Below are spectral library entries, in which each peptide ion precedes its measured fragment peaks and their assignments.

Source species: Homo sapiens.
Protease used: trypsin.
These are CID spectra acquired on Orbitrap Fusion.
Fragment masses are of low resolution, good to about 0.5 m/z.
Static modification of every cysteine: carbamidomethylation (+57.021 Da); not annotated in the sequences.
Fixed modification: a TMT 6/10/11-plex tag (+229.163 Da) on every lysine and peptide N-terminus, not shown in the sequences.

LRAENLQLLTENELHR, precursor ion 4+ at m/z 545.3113
584.8 : 100 (b8++)
536.7 : 65
528.1 : 61 (b7++)
641.1 : 52 (b9++)
668.5 : 35 (y5)
691.8 : 23 (b10++)
425.3 : 20 (y3)
501.0 : 18
461.5 : 17
756.1 : 17 (b11++)
450.0 : 16
463.6 : 15
498.4 : 13
877.4 : 11 (b13++)
898.2 : 11 (y7)
489.2 : 10
530.0 : 10
669.6 : 9 (y5 13C)
312.3 : 9 (y2)
539.1 : 9
675.0 : 8
390.3 : 8
682.3 : 8
554.3 : 7 (y4)
683.0 : 7
376.3 : 7
797.2 : 7
813.4 : 7 (b5)
455.4 : 7
899.3 : 7 (y7 13C)
570.6 : 6 (b3)
573.9 : 6
334.9 : 6 (y5++)
524.3 : 6
881.5 : 5 (y7-NH3)
508.8 : 5
534.1 : 5
426.4 : 5 (y3 13C)
473.0 : 5
407.4 : 5
Reliability: near certain, 99%